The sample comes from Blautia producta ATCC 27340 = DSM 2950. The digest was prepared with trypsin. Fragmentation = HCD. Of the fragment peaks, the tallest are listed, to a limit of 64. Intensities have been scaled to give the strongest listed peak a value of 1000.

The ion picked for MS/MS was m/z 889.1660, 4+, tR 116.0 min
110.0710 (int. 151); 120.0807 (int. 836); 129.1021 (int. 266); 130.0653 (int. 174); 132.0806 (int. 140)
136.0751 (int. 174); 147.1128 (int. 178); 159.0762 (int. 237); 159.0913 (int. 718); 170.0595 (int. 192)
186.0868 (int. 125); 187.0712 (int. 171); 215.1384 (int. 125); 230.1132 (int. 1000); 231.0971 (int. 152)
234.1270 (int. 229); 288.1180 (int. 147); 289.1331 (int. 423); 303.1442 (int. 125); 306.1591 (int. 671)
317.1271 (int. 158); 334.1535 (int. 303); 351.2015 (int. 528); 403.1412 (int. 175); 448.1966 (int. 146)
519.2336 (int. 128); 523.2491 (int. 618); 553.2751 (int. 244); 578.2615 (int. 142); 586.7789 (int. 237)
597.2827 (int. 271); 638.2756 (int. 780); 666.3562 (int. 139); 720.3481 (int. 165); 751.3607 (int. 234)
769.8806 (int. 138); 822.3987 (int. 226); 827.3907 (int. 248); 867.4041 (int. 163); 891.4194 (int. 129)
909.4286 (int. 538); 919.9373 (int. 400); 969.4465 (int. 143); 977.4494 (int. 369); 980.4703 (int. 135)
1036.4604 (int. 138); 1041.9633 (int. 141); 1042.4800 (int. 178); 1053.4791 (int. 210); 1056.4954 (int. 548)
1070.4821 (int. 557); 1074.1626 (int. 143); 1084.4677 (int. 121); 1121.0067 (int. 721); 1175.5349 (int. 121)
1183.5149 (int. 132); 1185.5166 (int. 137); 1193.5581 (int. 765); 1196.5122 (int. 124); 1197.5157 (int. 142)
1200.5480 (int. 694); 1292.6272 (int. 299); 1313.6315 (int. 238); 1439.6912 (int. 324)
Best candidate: WFNAEKGYGFITGEDGQDVFVHFSAIN(+0.98)GDGFK
Chance of being right: 0.99
Other contenders: none found
Modified residues: deamidation on N27
Calculated mass: 3552.6262 Da
Explained intensity: 76%
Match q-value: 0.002
Protein: Cold-shock protein (GXM18_07700, A0ABX6J5K1)
Precursor neutral mass: 3552.635 Da
Stretches of unproven order: W1-F2, K6-G9, G28-D29, G30-F31
Assigned peaks: 120.0807: imm(F), 638.2756: y6, 1193.5581: y11, 1121.0067: y21++, 159.0913: imm(W), 1200.5480: b10, 306.1591: a2, 523.2491: y5, 1070.4821: y20++, 1056.4954: y10, 909.4286: y9, 351.2015: y3, 919.9373: y17++, 977.4494: y18++, 1439.6912: y13, 334.1535: b2, 1292.6272: y12, 597.2827: y11++, 129.1021: y1-H2O, 827.3907: y15++, 1313.6315: b11, 159.0762: int(TG), 751.3607: y7, 822.3987: y8, 1053.4791: b9, 147.1128: y1, 136.0751: imm(Y), 187.0712: int(GE), 720.3481: y13++, 110.0710: imm(H), 288.1180: int(TGE), 448.1966: b3, 1074.1626: y30+++, 969.4465: y27+++, 1041.9633: y19++, 1036.4604: b9-NH3, 769.8806: y14++, 1183.5149: b10-NH3, 891.4194: y16++, 519.2336: b4, 215.1384: int(IT), 186.0868: int(NA), 1175.5349: y11-H2O